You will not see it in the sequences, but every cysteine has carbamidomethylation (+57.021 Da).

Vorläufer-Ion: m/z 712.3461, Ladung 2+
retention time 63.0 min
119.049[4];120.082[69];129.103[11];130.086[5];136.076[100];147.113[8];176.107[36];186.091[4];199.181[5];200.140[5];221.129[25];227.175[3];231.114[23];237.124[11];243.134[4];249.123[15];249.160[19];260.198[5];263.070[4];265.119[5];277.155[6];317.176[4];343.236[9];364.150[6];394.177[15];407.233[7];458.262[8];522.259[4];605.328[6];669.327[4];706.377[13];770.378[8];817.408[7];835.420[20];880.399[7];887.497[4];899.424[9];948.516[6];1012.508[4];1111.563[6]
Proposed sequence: FTYLETFDM[Oxidation]LK (0.99)
PTMs: oxidation on M9
Chemical formula: C67H98N12O20S
Calculated mass: 1422.6741 Da
Mass error: +2.5 ppm
Share of listed intensity explained: 83%
Backbone bonds with an ion: 9 of 10
Precursor neutral mass: 1422.678 Da
Matched peaks:
119.049[4] [?];120.082[69] [F immonium];129.103[11] [y1-H2O];130.086[5] [y1-NH3];136.076[100] [Y immonium];147.113[8] [y1];176.107[36] [?];186.091[4] [?];199.181[5] [?];200.140[5] [?];221.129[25] [a2];227.175[3] [?];231.114[23] [b2-H2O];237.124[11] [internal-TY-CO];243.134[4] [internal-LE];249.123[15] [b2];249.160[19] [internal-YL-CO];260.198[5] [y2];263.070[4] [internal-DM[Oxidation]];265.119[5] [internal-TY];277.155[6] [internal-YL];317.176[4] [?];343.236[9] [y3-CH4SO];364.150[6] [internal-TFD];394.177[15] [b3-H2O];407.233[7] [y3];458.262[8] [y4-CH4SO];522.259[4] [y4];605.328[6] [y5-CH4SO];669.327[4] [y5];706.377[13] [y6-CH4SO];770.378[8] [y6];817.408[7] [?];835.420[20] [y7-CH4SO];880.399[7] [?];887.497[4] [?];899.424[9] [y7];948.516[6] [?];1012.508[4] [y8];1111.563[6] [y9-CH4SO]

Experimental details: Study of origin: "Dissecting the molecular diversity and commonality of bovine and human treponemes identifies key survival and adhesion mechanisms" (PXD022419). Digestion was done with trypsin. The peptides were measured on Q Exactive.